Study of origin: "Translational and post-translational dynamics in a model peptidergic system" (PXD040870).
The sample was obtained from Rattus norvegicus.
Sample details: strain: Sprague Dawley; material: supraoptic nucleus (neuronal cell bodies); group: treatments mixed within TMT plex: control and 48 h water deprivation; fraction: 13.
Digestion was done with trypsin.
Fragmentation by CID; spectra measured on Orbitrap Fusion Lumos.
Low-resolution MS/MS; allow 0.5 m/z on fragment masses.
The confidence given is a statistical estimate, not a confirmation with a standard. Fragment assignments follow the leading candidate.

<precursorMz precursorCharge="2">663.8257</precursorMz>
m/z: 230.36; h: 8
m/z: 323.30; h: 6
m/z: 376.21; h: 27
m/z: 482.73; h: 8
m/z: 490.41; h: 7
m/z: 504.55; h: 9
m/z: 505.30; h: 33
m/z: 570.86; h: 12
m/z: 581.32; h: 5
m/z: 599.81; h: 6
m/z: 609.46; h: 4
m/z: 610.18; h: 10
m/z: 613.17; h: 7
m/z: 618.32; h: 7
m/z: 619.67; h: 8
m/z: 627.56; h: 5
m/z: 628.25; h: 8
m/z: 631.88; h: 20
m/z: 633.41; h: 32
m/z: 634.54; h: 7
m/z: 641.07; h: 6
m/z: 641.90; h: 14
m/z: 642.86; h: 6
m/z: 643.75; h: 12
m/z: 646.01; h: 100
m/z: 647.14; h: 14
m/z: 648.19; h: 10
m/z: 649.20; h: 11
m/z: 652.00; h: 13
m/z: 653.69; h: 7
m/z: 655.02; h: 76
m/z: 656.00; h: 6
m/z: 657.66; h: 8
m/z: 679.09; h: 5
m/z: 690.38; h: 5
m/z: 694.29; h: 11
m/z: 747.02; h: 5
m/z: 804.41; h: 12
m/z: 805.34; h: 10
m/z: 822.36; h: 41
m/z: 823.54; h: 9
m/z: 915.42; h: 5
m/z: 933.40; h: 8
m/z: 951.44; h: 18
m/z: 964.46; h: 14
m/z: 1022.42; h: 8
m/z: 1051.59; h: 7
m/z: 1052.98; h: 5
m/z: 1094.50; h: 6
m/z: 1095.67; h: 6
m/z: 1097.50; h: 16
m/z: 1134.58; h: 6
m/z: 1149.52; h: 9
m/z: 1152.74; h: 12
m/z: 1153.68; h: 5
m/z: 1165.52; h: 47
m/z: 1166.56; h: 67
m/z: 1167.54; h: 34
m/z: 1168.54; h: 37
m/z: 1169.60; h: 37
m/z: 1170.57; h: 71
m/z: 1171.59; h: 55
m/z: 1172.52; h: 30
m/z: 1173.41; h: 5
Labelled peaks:
mz,ion
694.29,y6
822.36,y7
951.44,y8
376.21,b1
505.30,b2
633.41,b3
690.38,b4
804.41,b5
964.46,b6
1051.59,b7
933.40,y8-H2O
1134.58,b8-H2O
655.02,p-H2O++
634.54,b3 13C
823.54,y7 13C
Assignment: [TMTpro]-AEQGNC[Carbamidomethyl]STR
Posterior probability: 99%
Modifications: a TMTpro tag on the N-terminus and carbamidomethylation on C6; Elemental formula: C45[13C]7H88N16[15N]2O20S; Calculated monoisotopic mass: 1325.6319 Da; Precursor error: +3.8 ppm; Bond coverage: 7 of 8; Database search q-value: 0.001; Taxon: Rattus norvegicus; Residues whose order the peaks leave open: T8-R9